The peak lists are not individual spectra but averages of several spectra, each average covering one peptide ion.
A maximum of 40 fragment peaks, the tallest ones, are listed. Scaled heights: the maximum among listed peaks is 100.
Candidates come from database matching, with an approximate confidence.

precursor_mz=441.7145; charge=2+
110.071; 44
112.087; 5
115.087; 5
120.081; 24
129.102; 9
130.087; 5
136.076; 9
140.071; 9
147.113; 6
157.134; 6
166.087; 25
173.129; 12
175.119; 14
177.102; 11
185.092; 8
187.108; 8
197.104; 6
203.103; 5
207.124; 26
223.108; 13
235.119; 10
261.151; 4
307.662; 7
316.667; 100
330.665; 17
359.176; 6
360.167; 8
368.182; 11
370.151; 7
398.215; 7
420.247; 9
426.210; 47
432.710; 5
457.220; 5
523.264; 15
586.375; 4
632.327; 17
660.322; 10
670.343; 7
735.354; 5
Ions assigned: b4 426.210; imm H 110.071; internal PH-CO 207.124; y1 166.087; imm F 120.081; b6 2+ 330.665; a6 632.327; b5 523.264; y2 223.108; b6 660.322; internal PH 235.119; a2 185.092; y3 360.167; y6 670.343; a4 398.215; b7 2+ 359.176; imm R-NH3 112.087; precursor-H2O 2+ 432.710; y4 457.220
Candidate peptides:
* Q[-17.0265]TGRPHGF (secure)
Monoisotopic mass: 881.4144 Da; Source protein: Small ribosomal subunit protein uS14 (rpsN, P0AG59); Position in protein: 66-73; Organism: Escherichia coli

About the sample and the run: This one is from Escherichia coli. Fragmented using HCD.